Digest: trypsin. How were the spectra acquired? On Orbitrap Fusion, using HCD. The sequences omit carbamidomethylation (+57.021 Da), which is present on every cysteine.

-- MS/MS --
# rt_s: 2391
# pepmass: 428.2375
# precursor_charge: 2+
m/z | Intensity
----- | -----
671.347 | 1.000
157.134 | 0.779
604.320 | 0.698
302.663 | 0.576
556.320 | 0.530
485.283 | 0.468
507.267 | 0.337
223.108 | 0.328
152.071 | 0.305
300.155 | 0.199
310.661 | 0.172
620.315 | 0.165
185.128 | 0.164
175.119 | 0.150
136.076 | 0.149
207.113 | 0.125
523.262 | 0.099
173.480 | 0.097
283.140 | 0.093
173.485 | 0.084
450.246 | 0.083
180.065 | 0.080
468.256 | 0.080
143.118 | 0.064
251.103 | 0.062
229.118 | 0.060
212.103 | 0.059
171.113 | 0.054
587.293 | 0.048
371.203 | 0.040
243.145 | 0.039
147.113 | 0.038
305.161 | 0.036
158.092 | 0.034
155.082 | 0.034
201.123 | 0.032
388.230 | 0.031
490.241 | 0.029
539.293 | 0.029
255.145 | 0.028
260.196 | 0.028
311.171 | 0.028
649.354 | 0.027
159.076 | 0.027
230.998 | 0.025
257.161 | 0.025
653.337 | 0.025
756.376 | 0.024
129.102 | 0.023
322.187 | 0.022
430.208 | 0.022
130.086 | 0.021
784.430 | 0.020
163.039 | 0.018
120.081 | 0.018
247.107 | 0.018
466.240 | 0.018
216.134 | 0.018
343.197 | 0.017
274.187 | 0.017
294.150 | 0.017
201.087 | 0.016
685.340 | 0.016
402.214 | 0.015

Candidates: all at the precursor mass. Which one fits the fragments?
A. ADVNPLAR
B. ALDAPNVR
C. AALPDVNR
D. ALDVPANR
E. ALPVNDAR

Chosen: B (ALDAPNVR). Matched ions (b and y): 2 for A, 10 for B, 3 for C, 6 for D and 4 for E.

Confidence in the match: firm
Fragment matches: {"175.119": "y1", "274.187": "y2", "388.230": "y3", "485.283": "y4", "243.145": "y4++", "556.320": "y5", "671.347": "y6", "784.430": "y7", "185.128": "b2", "300.155": "b3", "158.092": "y1-NH3", "257.161": "y2-NH3", "371.203": "y3-NH3", "468.256": "y4-NH3", "539.293": "y5-NH3", "653.337": "y6-H2O", "157.134": "a2", "201.123": "int. LD-CO", "212.103": "int. PN", "229.118": "int. LD", "283.140": "int. APN", "311.171": "int. PNV"}